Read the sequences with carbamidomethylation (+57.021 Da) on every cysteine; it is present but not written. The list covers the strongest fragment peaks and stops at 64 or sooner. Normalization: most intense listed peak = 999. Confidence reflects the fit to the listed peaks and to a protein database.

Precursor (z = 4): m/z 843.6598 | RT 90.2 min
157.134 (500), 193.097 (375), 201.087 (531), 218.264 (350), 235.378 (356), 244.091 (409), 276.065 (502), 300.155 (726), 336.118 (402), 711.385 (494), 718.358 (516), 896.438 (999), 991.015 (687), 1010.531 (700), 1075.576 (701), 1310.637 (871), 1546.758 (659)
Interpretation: IADGYDQACDIAVAELDKISDVIEFSKEEK - 60% or something unlisted - 40%
Precursor neutral mass: 3370.610 Da
Peak labels:
  157.134 a2
  244.091 internal-ADG
  300.155 b3
  336.118 internal-DGY
  896.438 y7
  1075.576 y19++
  1310.637 y11

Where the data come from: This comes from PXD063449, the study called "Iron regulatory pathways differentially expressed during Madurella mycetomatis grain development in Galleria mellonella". The sample derives from Madurella mycetomatis. Conditions of this sample: strain: MM55; material: mycelia; treatment: iron limitation; time: 7 days; medium: iron-deplete yeast nitrogen base with glucose and glutamine, pH 6.5; extract: SDS lysate, FASP tryptic digest. Proteins were digested with trypsin. Measured on Q Exactive (HCD).